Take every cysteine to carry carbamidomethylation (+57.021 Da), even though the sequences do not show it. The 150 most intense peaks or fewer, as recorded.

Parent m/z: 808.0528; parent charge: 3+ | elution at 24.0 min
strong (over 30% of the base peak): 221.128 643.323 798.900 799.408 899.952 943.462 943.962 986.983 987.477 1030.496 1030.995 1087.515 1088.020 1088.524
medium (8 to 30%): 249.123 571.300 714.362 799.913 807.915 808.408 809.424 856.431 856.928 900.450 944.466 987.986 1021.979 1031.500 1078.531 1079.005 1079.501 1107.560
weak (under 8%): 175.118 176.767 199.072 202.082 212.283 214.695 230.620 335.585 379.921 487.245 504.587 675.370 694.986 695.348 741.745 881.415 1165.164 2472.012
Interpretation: TFNSSSSNGLAAGSPGQNQQTGRR (0.90)
Mods: none | Formula: C96H156N36O38 | Theoretical neutral mass: 2421.1381 Da | Precursor mass error: -0.6 ppm | Explained intensity: 80% | Cleavages seen: 11 of 23 | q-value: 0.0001 | Species: Toxoplasma gondii | Measured neutral mass: 2421.137 Da
Peak labels:
y1	175.118
int(NS)	202.082
a2	221.128
b2	249.123
y10++	571.300
y12++	643.323
y14++	714.362
y16++	799.408
y16++ M+1	799.913
y17++	856.431
y17++ M+1	856.928
y18++	899.952
y18++ M+1	900.450
y19++	943.462
y19++ M+1	943.962
y19++ M+2	944.466
y20++	986.983
y20++ M+1	987.477
y20++ M+2	987.986
y21-NH3++	1021.979
y21++	1030.496
y21++ M+1	1030.995
y21++ M+2	1031.500
y22-H2O++	1078.531
y22-NH3++	1079.005
y22++	1087.515
y22++ M+1	1088.020
y22++ M+2	1088.524

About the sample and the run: The material is from Toxoplasma gondii GT1. The protease used was trypsin. The mass spectrometer was Q Exactive Plus.